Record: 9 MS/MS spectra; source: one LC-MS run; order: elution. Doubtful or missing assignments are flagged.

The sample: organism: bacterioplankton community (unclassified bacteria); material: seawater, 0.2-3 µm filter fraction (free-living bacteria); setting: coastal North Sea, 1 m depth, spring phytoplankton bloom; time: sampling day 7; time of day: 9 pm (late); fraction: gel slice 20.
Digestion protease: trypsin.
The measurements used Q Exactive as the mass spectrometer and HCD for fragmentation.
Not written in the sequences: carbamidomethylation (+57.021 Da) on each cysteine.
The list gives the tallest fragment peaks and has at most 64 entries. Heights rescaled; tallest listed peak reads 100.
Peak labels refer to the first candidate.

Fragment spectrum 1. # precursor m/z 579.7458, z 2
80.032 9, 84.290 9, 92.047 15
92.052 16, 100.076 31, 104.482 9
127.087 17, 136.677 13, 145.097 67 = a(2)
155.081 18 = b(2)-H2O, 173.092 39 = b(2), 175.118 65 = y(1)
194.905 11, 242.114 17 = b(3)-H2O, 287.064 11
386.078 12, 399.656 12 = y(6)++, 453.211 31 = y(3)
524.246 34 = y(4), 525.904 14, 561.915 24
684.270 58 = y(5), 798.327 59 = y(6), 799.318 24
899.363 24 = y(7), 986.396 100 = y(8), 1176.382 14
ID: ATSTNCAYDR 0.99
Monoisotopic mass: 1157.4771 Da
Residues the ladder does not order: A1-T2, Y8-D9

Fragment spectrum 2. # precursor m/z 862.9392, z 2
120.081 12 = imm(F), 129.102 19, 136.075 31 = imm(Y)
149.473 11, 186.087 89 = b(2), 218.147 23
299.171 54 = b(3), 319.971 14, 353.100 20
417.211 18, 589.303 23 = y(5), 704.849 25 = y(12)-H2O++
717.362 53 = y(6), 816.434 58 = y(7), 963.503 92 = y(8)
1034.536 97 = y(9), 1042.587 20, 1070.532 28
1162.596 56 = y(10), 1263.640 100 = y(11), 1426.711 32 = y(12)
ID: ANLYTQAFVQNTQAR 0.99
Monoisotopic mass: 1723.8642 Da
Residues the ladder does not order: A1-N2, N11-R15

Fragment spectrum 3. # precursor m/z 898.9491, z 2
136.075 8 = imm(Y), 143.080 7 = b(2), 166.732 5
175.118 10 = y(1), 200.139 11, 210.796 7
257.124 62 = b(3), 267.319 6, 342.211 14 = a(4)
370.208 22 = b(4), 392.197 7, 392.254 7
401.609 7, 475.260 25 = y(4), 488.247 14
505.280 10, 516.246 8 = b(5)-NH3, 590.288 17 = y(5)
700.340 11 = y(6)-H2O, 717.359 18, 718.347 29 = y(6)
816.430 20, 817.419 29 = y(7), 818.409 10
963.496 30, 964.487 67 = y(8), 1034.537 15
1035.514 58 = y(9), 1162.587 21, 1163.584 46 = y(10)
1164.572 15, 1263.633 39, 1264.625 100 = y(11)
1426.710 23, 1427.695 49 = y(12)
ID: AANLYTQAFVQN[Deamidated]TQAR 0.95
Monoisotopic mass: 1795.8853 Da
Residues the ladder does not order: T13-A15

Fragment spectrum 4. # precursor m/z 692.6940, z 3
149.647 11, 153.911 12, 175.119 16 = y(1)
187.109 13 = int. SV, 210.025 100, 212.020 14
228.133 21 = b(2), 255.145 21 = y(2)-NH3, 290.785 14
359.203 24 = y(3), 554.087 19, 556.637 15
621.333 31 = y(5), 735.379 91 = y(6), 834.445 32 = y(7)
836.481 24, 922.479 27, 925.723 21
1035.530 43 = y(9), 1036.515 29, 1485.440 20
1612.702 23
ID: LNSVGGVATEINSVNYVSPR 0.90
Monoisotopic mass: 2075.0647 Da
Residues the ladder does not order: L1-N2, S3-I11, N12-S13, Y16-V17, S18-P19

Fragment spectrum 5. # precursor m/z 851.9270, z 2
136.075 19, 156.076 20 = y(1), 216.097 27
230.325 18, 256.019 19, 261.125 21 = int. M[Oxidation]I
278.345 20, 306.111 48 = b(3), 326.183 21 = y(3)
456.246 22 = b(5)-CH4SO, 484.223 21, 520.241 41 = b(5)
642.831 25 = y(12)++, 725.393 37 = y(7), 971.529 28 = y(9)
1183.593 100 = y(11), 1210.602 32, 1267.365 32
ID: ASM[Oxidation]ITPDFVGQTIAVH 0.90
Monoisotopic mass: 1701.8396 Da
Residues the ladder does not order: A1-M3, P6-D7, F8-V9, G10-I13, A14-V15

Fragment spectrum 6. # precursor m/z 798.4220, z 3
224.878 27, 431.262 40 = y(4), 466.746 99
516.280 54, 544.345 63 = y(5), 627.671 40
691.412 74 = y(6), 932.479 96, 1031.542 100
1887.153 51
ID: M[Oxidation]LVVEKSINTSYAYSFLGINK 0.35

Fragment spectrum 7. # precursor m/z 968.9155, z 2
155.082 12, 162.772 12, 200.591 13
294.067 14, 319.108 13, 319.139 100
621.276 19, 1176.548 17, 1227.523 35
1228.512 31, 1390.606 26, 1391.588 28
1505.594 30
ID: not identified

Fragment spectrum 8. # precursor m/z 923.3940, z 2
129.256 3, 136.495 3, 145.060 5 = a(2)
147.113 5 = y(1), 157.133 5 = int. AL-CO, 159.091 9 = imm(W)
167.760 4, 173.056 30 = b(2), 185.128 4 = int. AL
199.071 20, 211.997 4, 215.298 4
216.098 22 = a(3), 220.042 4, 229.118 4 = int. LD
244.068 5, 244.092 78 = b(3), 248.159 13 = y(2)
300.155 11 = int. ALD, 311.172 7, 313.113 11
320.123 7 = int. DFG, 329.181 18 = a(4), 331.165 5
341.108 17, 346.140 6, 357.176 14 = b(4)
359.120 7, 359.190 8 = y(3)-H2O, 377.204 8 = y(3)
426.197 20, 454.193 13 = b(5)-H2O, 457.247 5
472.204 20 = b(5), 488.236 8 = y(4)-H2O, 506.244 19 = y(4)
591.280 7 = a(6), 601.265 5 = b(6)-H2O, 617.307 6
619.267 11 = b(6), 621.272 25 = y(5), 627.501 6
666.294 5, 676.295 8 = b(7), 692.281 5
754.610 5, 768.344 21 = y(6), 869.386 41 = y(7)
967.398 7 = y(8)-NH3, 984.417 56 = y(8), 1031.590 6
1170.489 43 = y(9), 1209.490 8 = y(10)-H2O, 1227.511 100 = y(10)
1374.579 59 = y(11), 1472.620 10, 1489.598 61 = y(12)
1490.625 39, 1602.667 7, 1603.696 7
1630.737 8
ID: N[Deamidated]GALDFGWDTFDEETK 0.99
Monoisotopic mass: 1844.7741 Da
Residues the ladder does not order: N1-G2

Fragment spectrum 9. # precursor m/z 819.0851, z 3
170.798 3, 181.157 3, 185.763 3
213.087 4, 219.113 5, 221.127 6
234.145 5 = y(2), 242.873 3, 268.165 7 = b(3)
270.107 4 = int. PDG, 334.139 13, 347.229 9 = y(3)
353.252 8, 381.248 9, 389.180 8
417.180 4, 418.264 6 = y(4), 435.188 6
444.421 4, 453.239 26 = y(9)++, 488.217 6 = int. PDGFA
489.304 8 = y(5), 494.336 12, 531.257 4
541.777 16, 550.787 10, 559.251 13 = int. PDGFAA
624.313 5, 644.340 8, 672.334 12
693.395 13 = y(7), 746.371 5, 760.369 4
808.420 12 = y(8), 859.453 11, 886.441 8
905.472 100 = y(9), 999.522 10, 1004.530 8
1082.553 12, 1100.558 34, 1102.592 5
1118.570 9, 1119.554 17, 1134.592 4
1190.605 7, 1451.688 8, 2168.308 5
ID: LPGAISFDGTQFSDIPDGFAALSK isolated at M+1 0.90
Monoisotopic mass: 2453.2115 Da
Residues the ladder does not order: L1-G3, A4-I15, G18-F19, S23-K24